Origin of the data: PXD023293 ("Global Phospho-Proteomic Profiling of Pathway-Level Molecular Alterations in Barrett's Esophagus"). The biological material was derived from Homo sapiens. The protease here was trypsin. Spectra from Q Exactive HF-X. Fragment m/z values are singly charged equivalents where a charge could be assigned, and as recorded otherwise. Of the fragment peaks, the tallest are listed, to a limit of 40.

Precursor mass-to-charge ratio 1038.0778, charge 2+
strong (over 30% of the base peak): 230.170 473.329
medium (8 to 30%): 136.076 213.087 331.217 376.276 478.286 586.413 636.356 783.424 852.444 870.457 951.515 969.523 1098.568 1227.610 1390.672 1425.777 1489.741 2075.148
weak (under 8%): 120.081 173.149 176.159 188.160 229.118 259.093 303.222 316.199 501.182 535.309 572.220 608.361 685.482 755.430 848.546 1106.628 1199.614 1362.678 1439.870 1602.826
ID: (+229.16)-TFGTFSVEEYVLPK(+229.16)
Confidence in the match: 0.99
Elemental formula: C93[13C]8H153N17[15N]2O27
Theoretical neutral mass: 2074.1392 Da
Intensity explained: 90%
Cleavages seen: 13 of 13
Protein match: Alpha-2-macroglobulin-like protein 1 (A2ML1, A8K2U0)
Location: 205-218
Species: Homo sapiens
Measured neutral mass: 2074.141 Da
Ions assigned:
120.081 immonium F
136.076 immonium Y
229.118 int VE
230.170 cleaved tag
259.093 int EE
303.222 a1
331.217 b1
376.276 y1
473.329 y2
478.286 b2
535.309 b3
586.413 y3
608.361 a4
636.356 b4
685.482 y4
755.430 a5
783.424 b5
848.546 y5
852.444 b6-H2O
870.457 b6
951.515 b7-H2O
969.523 b7
1098.568 b8
1106.628 y7
1199.614 a9
1227.610 b9
1362.678 a10
1390.672 b10
1489.741 b11
1602.826 b12
2075.148 parent